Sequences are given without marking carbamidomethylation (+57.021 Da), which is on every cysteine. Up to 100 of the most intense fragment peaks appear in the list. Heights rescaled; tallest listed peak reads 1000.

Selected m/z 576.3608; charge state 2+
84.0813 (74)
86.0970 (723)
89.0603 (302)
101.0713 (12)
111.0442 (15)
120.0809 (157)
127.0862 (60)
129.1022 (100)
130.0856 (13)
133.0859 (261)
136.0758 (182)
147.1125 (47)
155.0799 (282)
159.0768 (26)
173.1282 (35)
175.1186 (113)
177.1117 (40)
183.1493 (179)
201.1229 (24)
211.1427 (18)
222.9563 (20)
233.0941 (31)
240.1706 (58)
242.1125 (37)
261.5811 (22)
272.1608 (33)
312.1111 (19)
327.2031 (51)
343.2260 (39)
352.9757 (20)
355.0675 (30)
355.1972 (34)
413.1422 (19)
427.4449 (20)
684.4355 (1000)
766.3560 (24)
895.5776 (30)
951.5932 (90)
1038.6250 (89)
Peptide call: LSGPIPVSLIR
ID confidence: 98%
Mods: none
Calculated monoisotopic mass: 1150.7074 Da
Precursor mass error: -0.3 ppm
Bonds covered: 5 of 10
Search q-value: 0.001
Measured neutral mass: 1150.707 Da
Residues the ladder does not order: G3-P4, P6-I10
Annotation: 175.1186 y1 +R, 684.4355 y6, 951.5932 y9 +GPI, 1038.6250 y10 +S, 201.1229 b2 +LS, 355.1972 b4 +GP, 173.1282 a2, 327.2031 a4, 127.0862 internal GP-CO, 155.0799 internal GP, 183.1493 internal PI-CO, 211.1427 internal PI, 242.1125 internal SGP, 86.0970 L/I immonium

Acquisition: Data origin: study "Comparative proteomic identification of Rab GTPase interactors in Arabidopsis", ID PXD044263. Derived from Arabidopsis thaliana. Liquid-grown seedling roots treated with NAA; DTSSP crosslinking, microsome solubilisation in CHAPS, anti-GFP magnetic bead co-IP; short SDS-PAGE, in-gel trypsin digestion; C18 nanoLC 60 min gradient, Q Exactive HF, top-12 HCD. Conditions of this sample: strain: Col-0; material: roots; treatment: naphthyl acetic acid; dose: 5 µM; time: 3 days after treatment (17 days growth); medium: 0.3x Murashige and Skoog, 1% sucrose, liquid; extract: anti-GFP co-immunoprecipitation of crosslinked microsomes. Peptides were produced with trypsin as the protease.